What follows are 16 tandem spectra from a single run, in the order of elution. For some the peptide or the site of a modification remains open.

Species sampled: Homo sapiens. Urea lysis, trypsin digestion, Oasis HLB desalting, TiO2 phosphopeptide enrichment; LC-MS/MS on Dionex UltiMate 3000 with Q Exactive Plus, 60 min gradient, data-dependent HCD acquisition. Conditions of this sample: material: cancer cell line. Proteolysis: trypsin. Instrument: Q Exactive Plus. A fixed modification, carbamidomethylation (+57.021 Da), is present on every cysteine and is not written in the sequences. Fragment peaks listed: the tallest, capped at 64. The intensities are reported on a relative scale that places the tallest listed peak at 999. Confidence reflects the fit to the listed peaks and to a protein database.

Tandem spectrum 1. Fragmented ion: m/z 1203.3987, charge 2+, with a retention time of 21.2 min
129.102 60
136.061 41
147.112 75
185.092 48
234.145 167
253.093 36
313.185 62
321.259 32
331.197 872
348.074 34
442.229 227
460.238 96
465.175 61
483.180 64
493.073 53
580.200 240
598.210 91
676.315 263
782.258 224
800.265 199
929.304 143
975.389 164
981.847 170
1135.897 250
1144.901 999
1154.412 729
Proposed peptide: ESEHDSDESSDDDS(+79.97)DSEEPSK
Conf.: 75%
Could also be: ESEHDSDES(+79.97)SDDDSDSEEPSK 10%; ESEHDSDESS(+79.97)DDDSDSEEPSK 10%
Explained peaks, assuming the first: 147.112: y1 | 234.145: y2 | 331.197: y3 | 460.238: y4 | 676.315: y6 | 483.180: b4 | 598.210: b5 | 800.265: b7 | 929.304: b8 | 129.102: y1-H2O | 313.185: y3-H2O | 442.229: y4-H2O | 975.389: y9-H3PO4 | 981.847: y18-H3PO4++ | 465.175: b4-H2O | 580.200: b5-H2O | 782.258: b7-H2O | 1154.412: precursor-H3PO4++ | 185.092: int. PS | 253.093: int. HD

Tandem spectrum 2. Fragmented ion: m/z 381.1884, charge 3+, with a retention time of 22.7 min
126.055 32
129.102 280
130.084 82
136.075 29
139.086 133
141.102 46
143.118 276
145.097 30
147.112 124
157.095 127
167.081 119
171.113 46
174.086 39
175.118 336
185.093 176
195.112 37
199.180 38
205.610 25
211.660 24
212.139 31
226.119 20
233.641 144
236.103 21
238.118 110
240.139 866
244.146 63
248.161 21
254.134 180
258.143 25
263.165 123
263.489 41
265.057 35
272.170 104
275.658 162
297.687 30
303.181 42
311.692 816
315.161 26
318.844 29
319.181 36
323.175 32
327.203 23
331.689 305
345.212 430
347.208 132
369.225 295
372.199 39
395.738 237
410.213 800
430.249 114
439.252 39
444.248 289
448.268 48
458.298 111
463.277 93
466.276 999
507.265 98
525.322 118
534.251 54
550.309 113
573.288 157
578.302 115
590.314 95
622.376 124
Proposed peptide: S(+79.97)PSPAPPPRR
Conf.: 65%
Could also be: SPS(+79.97)PAPPPRR 30%
Explained peaks, assuming the first: 175.118: y1 | 525.322: y4 | 263.165: y4++ | 622.376: y5 | 311.692: y5++ | 347.208: y6++ | 395.738: y7++ | 439.252: y8++ | 265.057: b2 | 303.181: y5-NH3++ | 430.249: y8-H2O++ | 167.081: b2-H3PO4 | 448.268: int. PPPR

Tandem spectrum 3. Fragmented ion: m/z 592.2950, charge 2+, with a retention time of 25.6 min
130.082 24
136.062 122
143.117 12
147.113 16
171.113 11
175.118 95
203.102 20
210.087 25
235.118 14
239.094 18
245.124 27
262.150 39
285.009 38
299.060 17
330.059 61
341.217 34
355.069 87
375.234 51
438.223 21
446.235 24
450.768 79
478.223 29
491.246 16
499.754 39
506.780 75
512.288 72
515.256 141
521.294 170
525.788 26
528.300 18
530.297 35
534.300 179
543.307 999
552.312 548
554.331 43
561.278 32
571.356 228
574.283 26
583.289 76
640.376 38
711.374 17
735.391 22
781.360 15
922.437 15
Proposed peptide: TTSRS(+79.97)PVLSR
Conf.: 99%
Could also be: none found
Explained peaks: 175.118: y1 | 262.150: y2 | 375.234: y3 | 571.356: y5 | 491.246: y8++ | 203.102: b2 | 446.235: b4 | 922.437: b8 | 245.124: y2-NH3 | 554.331: y5-NH3 | 640.376: y6-H3PO4 | 515.256: b5-H3PO4 | 711.374: b7-H3PO4 | 543.307: precursor-H3PO4++ | 583.289: precursor-H2O++

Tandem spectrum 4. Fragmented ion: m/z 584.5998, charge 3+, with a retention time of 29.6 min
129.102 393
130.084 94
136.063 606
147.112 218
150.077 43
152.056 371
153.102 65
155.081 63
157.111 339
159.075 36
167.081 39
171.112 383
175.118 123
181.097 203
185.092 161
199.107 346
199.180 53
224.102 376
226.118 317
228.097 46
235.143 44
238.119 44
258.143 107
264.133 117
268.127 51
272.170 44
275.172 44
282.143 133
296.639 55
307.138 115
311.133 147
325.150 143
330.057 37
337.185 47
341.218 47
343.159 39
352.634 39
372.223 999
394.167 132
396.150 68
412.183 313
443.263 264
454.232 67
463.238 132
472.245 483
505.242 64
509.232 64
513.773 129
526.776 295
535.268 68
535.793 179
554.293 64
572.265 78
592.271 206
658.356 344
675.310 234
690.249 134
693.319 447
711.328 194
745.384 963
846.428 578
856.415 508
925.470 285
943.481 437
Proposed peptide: S(+79.97)PGSTPTTPTSSQAPQK
Conf.: 50%
Could also be: SPGS(+79.97)TPTTPTSSQAPQK 25%; SPGST(+79.97)PTTPTSSQAPQK 20%
Explained peaks, assuming the first: 147.112: y1 | 275.172: y2 | 372.223: y3 | 443.263: y4 | 658.356: y6 | 745.384: y7 | 846.428: y8 | 943.481: y9 | 472.245: y9++ | 129.102: y1-H2O | 130.084: y1-NH3 | 258.143: y2-NH3 | 554.293: y5-NH3 | 925.470: y9-H2O | 463.238: y9-H2O++ | 167.081: b2-H3PO4 | 224.102: b3-H3PO4 | 311.133: b4-H3PO4 | 412.183: b5-H3PO4 | 509.232: b6-H3PO4 | 690.249: b7-H2O | 711.328: b8-H3PO4 | 155.081: int. PG | 171.112: int. TP-CO | 181.097: int. TP-H2O | 199.107: int. TP | 226.118: int. PQ | 343.159: int. PGST | 572.265: int. PTSSQA

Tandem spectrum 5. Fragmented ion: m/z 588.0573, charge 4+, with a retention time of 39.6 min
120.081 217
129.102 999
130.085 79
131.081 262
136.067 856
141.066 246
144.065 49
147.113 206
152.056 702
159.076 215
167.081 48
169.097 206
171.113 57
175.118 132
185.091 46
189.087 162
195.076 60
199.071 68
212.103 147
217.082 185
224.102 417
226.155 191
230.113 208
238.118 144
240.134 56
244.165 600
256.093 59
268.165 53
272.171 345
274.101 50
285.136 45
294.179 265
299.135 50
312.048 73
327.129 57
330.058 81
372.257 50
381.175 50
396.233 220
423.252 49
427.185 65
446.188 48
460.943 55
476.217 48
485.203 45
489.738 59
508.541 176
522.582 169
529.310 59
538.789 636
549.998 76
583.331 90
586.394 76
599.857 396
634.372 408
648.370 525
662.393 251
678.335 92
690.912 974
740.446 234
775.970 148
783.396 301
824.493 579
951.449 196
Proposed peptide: GTDTQTPAVLS(+79.97)PSKTQATLKPK
Conf.: 98%
Could also be: none found
Explained peaks: 147.113: y1 | 244.165: y2 | 372.257: y3 | 586.394: y5 | 599.857: y11++ | 159.076: b2 | 274.101: b3 | 129.102: y1-H2O | 130.085: y1-NH3 | 226.155: y2-H2O | 634.372: y12-H3PO4++ | 690.912: y13-H3PO4++ | 740.446: y14-H3PO4++ | 775.970: y15-H3PO4++ | 824.493: y16-H3PO4++ | 141.066: b2-H2O | 256.093: b3-H2O | 485.203: b5-H2O | 131.081: a2 | 268.165: int. PAV | 446.188: int. TDTQ

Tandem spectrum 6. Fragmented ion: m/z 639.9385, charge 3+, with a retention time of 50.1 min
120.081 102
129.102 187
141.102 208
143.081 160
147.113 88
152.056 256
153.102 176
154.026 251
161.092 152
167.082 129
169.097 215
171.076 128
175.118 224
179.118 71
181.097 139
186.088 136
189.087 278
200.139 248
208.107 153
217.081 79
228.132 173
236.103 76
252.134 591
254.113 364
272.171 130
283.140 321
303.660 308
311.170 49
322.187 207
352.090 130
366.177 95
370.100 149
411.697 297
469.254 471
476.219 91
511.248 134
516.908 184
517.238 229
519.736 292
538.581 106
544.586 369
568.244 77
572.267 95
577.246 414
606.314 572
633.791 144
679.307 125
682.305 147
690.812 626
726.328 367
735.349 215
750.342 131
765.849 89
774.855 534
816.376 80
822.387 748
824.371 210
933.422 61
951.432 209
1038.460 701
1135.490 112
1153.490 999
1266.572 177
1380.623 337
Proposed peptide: STT(+79.97)PANLDSESEHFFR
Conf.: 95%
Could also be: none found
Explained peaks: 175.118: y1 | 322.187: y2 | 469.254: y3 | 606.314: y4 | 303.660: y4++ | 735.349: y5 | 822.387: y6 | 411.697: y6++ | 951.432: y7 | 476.219: y7++ | 1038.460: y8 | 519.736: y8++ | 1153.490: y9 | 577.246: y9++ | 1266.572: y10 | 633.791: y10++ | 1380.623: y11 | 690.812: y11++ | 726.328: y12++ | 774.855: y13++ | 516.908: y13+++ | 189.087: b2 | 370.100: b3 | 933.422: y7-H2O | 568.244: y9-H2O++ | 765.849: y13-H2O++ | 816.376: y14-H3PO4++ | 171.076: b2-H2O | 352.090: b3-H2O | 161.092: a2 | 141.102: int. PA-CO | 169.097: int. PA | 186.088: int. AN | 200.139: int. NL-CO | 217.081: int. SE | 228.132: int. NL | 283.140: int. PAN | 511.248: int. PANLD | 120.081: immonium F | 517.238: y13+++ isotope

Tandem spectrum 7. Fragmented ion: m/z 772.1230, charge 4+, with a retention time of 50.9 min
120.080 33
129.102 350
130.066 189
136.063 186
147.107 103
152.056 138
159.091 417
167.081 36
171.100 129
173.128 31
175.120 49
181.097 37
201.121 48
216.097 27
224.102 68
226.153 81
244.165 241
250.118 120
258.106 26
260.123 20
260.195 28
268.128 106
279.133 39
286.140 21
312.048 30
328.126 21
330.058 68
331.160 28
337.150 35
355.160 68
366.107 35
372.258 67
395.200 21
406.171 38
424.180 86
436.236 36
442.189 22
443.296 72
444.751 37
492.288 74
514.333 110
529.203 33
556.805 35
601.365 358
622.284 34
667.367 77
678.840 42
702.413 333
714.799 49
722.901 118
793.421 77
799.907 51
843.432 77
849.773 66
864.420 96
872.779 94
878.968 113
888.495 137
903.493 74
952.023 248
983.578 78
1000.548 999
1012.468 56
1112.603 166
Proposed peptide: SS(+79.97)PTSPTSCTPPPRPPVLEEWTSAAKPK
Conf.: 35%
Could also be: SSPTS(+79.97)PTSCTPPPRPPVLEEWTSAAKPK 20%; SSPTSPTSCT(+79.97)PPPRPPVLEEWTSAAKPK 10%; S(+79.97)SPTSPTSCTPPPRPPVLEEWTSAAKPK 10%
Explained peaks, assuming the first: 244.165: y2 | 372.258: y3 | 443.296: y4 | 514.333: y5 | 601.365: y6 | 702.413: y7 | 888.495: y8 | 444.751: y8++ | 903.493: y16++ | 952.023: y17++ | 1000.548: y18++ | 667.367: y18+++ | 129.102: y1-H2O | 226.153: y2-H2O | 436.236: y8-NH3++ | 355.160: b4-H3PO4 | 442.189: b5-H3PO4 | 260.123: int. TSA | 268.128: int. PTS-H2O | 286.140: int. PTS | 331.160: int. TSAA | 366.107: int. S(+79.97)PT | 159.091: immonium W

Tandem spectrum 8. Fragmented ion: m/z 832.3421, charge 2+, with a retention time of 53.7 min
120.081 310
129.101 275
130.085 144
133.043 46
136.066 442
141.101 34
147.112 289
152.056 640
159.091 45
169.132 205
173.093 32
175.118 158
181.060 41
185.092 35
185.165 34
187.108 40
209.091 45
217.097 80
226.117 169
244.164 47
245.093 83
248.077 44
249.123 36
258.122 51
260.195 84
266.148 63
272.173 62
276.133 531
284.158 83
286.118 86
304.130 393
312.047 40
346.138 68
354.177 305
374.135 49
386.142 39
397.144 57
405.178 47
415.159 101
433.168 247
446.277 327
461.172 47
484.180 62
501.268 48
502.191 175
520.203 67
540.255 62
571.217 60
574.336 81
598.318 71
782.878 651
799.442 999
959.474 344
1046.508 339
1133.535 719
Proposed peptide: SS(+79.97)FESSCPQQWIK
Conf.: 60%
Could also be: S(+79.97)SFESSCPQQWIK 35%
Explained peaks, assuming the first: 147.112: y1 | 260.195: y2 | 446.277: y3 | 574.336: y4 | 799.442: y6 | 959.474: y7 | 1046.508: y8 | 1133.535: y9 | 129.101: y1-H2O | 130.085: y1-NH3 | 304.130: b3-H3PO4 | 433.168: b4-H3PO4 | 520.203: b5-H3PO4 | 226.117: int. PQ | 354.177: int. PQQ | 540.255: int. PQQW | 120.081: immonium F | 133.043: immonium C(cam) | 159.091: immonium W

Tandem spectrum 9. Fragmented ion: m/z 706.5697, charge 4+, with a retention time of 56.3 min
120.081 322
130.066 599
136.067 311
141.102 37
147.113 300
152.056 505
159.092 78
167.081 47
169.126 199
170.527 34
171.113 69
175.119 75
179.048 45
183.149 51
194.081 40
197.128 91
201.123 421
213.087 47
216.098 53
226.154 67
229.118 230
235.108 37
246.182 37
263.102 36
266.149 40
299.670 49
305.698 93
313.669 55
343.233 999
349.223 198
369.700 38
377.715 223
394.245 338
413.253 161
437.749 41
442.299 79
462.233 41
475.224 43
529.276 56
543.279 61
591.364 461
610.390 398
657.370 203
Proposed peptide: GLKTLPS(+79.97)QSEMMAEIS(+79.97)KAQEEIDK
Conf.: 20%
Could also be: GLKTLPSQS(+79.97)EMMAEIS(+79.97)KAQEEIDK 15%; GLKT(+79.97)LPSQSEMMAEIS(+79.97)KAQEEIDK 10%; GLKTLPS(+79.97)QS(+79.97)EMMAEISKAQEEIDK 5%
Explained peaks, assuming the first: 147.113: y1 | 171.113: b2 | 610.390: b6 | 305.698: b6++ | 141.102: b3-H2O++

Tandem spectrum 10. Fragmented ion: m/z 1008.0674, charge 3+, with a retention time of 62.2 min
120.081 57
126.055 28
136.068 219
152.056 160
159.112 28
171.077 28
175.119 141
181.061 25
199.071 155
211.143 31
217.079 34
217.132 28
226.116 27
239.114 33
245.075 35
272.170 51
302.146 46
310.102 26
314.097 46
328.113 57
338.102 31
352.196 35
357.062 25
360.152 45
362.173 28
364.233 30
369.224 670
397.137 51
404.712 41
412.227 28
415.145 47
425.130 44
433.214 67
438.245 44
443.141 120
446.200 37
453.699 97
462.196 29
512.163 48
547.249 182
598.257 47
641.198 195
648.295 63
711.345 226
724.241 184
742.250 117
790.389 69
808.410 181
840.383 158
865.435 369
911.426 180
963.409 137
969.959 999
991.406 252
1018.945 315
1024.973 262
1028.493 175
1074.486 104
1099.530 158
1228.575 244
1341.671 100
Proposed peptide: ESEDS(+79.97)ETQPFDTHLEAYGPCLS(+79.97)PPR
Conf.: 60%
Could also be: ES(+79.97)EDSETQPFDTHLEAYGPCLS(+79.97)PPR 20%; ESEDSET(+79.97)QPFDTHLEAYGPCLS(+79.97)PPR 15%
Explained peaks, assuming the first: 175.119: y1 | 272.170: y2 | 369.224: y3 | 453.699: y7++ | 963.409: y8 | 1018.945: y17++ | 217.079: b2 | 352.196: y3-NH3 | 438.245: y4-H3PO4 | 808.410: y7-H3PO4 | 404.712: y7-H3PO4++ | 865.435: y8-H3PO4 | 433.214: y8-H3PO4++ | 1028.493: y9-H3PO4 | 1099.530: y10-H3PO4 | 1228.575: y11-H3PO4 | 1341.671: y12-H3PO4 | 790.389: y14-H3PO4++ | 969.959: y17-H3PO4++ | 199.071: b2-H2O | 328.113: b3-H2O | 443.141: b4-H2O | 226.116: int. QP | 239.114: int. TH | 245.075: int. ED | 360.152: int. PFD | 598.257: int. PFDTH | 711.345: int. PFDTHL | 120.081: immonium F

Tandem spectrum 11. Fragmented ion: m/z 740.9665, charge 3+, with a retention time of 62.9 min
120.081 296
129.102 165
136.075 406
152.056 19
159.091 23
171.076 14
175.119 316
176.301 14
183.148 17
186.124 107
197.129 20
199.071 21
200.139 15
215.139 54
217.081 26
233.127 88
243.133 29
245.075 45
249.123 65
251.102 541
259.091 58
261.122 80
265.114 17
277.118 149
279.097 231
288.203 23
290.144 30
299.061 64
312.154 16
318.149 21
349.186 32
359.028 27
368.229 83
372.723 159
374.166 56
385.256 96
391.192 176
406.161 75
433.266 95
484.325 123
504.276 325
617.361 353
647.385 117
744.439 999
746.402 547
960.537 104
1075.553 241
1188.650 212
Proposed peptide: SEAEDEDDEDY(+79.97)VPYVPLR
Conf.: 80%
Could also be: S(+79.97)EAEDEDDEDYVPYVPLR 10%
Explained peaks, assuming the first: 175.119: y1 | 288.203: y2 | 385.256: y3 | 484.325: y4 | 647.385: y5 | 744.439: y6 | 372.723: y6++ | 217.081: b2 | 368.229: y3-NH3 | 199.071: b2-H2O | 136.075: immonium Y
Probably co-isolated: DYFEEYGKIDTIEIITDR (3+), giving 279.097: b2 | 290.144: y2 | 391.192: y3 | 504.276: y4 | 617.361: y5 | 746.402: y6 | 960.537: y8 | 1188.650: y10

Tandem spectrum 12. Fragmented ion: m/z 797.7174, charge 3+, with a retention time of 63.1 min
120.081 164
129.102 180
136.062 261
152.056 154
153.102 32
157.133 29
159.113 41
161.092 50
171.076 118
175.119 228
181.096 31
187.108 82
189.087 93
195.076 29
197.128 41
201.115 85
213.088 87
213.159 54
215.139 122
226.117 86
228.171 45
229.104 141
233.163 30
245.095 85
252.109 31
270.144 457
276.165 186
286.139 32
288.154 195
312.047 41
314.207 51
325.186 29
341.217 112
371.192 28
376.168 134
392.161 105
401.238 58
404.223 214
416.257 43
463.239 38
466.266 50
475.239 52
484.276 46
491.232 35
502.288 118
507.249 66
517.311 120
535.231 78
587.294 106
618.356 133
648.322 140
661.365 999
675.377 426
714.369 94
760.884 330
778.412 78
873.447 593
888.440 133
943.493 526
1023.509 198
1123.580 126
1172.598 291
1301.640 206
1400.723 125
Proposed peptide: STVLTPM(+15.99)FVETQAS(+79.97)QGTLQTR
Conf.: 90%
Could also be: none found
Explained peaks: 175.119: y1 | 276.165: y2 | 404.223: y3 | 517.311: y4 | 618.356: y5 | 675.377: y6 | 189.087: b2 | 288.154: b3 | 401.238: b4 | 502.288: b5 | 943.493: y9-H3PO4 | 1172.598: y11-H3PO4 | 1301.640: y12-H3PO4 | 1400.723: y13-H3PO4 | 171.076: b2-H2O | 270.144: b3-H2O | 484.276: b5-H2O | 161.092: a2 | 197.128: int. LT-H2O | 213.159: int. VL | 215.139: int. LT | 245.095: int. PM(+15.99) | 314.207: int. TVL | 392.161: int. PM(+15.99)F | 491.232: int. PM(+15.99)FV | 120.081: immonium F

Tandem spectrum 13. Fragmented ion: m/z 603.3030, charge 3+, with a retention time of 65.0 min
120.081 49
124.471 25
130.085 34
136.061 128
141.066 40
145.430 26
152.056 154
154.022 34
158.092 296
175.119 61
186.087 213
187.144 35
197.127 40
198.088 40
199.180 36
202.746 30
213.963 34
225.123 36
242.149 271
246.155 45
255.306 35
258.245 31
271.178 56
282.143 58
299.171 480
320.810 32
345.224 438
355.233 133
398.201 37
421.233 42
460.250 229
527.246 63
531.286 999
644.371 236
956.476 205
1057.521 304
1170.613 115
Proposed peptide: NALLQLTDS(+79.97)QIADVAR
Conf.: 95%
Could also be: none found
Explained peaks: 175.119: y1 | 246.155: y2 | 345.224: y3 | 460.250: y4 | 531.286: y5 | 644.371: y6 | 186.087: b2 | 299.171: b3 | 421.233: y8-H3PO4++ | 956.476: y9-H3PO4 | 1057.521: y10-H3PO4 | 1170.613: y11-H3PO4 | 282.143: b3-NH3 | 158.092: a2 | 271.178: a3 | 242.149: int. LQ | 355.233: int. LLQ

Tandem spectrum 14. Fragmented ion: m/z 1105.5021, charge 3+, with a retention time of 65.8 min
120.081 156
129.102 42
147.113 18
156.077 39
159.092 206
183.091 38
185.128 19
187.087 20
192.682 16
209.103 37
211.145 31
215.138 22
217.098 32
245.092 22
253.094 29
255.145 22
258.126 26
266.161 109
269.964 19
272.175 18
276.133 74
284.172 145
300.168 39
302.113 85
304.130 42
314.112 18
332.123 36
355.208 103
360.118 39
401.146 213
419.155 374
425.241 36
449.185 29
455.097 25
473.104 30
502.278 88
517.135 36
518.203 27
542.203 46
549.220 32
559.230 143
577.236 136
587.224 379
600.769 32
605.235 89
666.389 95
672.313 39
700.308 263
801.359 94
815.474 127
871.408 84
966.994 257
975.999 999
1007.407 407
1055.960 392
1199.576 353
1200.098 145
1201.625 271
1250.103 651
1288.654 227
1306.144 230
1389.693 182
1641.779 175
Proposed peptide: SS(+79.97)FDWLTGSSTDPLVDHTSPSSDSLLFAHK
Conf.: 55%
Could also be: S(+79.97)SFDWLTGSSTDPLVDHTSPSSDSLLFAHK 40%
Explained peaks, assuming the first: 147.113: y1 | 284.172: y2 | 355.208: y3 | 502.278: y4 | 815.474: y7 | 1201.625: y11 | 1288.654: y12 | 1389.693: y13 | 1641.779: y15 | 975.999: y18++ | 1199.576: y23++ | 1250.103: y24++ | 517.135: b4 | 129.102: y1-H2O | 266.161: y2-H2O | 966.994: y18-H2O++ | 304.130: b3-H3PO4 | 419.155: b4-H3PO4 | 605.235: b5-H3PO4 | 209.103: int. AH | 211.145: int. PL | 215.138: int. LT | 253.094: int. DH | 272.175: int. WL-CO | 300.168: int. WL | 302.113: int. DW | 425.241: int. DPLV | 449.185: int. FDW | 120.081: immonium F | 159.092: immonium W

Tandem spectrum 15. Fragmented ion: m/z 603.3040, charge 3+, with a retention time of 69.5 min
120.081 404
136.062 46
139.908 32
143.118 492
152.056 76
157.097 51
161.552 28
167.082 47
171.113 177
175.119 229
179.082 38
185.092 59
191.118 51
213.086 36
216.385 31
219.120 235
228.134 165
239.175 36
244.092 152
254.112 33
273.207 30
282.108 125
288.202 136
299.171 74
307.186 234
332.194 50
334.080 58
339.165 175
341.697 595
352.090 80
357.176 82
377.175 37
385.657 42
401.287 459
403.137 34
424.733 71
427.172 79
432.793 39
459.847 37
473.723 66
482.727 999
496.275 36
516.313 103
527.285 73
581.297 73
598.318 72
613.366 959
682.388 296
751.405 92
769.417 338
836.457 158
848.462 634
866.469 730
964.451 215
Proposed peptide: GIENLAFVPSS(+79.97)PDILR
Conf.: 98%
Could also be: none found
Explained peaks: 175.119: y1 | 288.202: y2 | 401.287: y3 | 516.313: y4 | 613.366: y5 | 307.186: y5++ | 964.451: y8 | 482.727: y8++ | 171.113: b2 | 527.285: b5 | 598.318: b6 | 682.388: y6-H3PO4 | 341.697: y6-H3PO4++ | 769.417: y7-H3PO4 | 866.469: y8-H3PO4 | 473.723: y8-H2O++ | 581.297: b6-NH3 | 143.118: a2 | 157.097: int. PS-CO | 167.082: int. PS-H2O | 185.092: int. PS | 213.086: int. PD | 228.134: int. NL | 244.092: int. EN | 299.171: int. NLA | 332.194: int. LAF | 334.080: int. PSS(+79.97)-H2O | 339.165: int. IEN-H2O | 352.090: int. PSS(+79.97) | 357.176: int. IEN | 120.081: immonium F

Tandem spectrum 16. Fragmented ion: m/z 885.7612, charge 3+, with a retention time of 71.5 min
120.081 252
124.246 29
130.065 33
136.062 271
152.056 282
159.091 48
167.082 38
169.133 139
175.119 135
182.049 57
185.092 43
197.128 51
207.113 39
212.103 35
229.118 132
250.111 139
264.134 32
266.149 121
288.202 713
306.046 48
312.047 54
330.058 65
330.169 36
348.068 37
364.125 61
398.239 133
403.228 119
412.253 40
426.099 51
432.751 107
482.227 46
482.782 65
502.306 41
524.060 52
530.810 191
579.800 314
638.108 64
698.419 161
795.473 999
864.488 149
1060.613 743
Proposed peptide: IDTTSSASWVAGSFSPVS(+79.97)PPVVDLR
Conf.: 90%
Could also be: none found
Explained peaks: 175.119: y1 | 288.202: y2 | 403.228: y3 | 698.419: y6 | 795.473: y7 | 398.239: y7++ | 579.800: y10++ | 229.118: b2 | 330.169: b3 | 864.488: y8-H3PO4 | 432.751: y8-H3PO4++ | 1060.613: y10-H3PO4 | 530.810: y10-H3PO4++ | 167.082: int. SP-H2O | 169.133: int. PV-CO | 185.092: int. SP | 197.128: int. PV | 364.125: int. PVS(+79.97) | 120.081: immonium F | 159.091: immonium W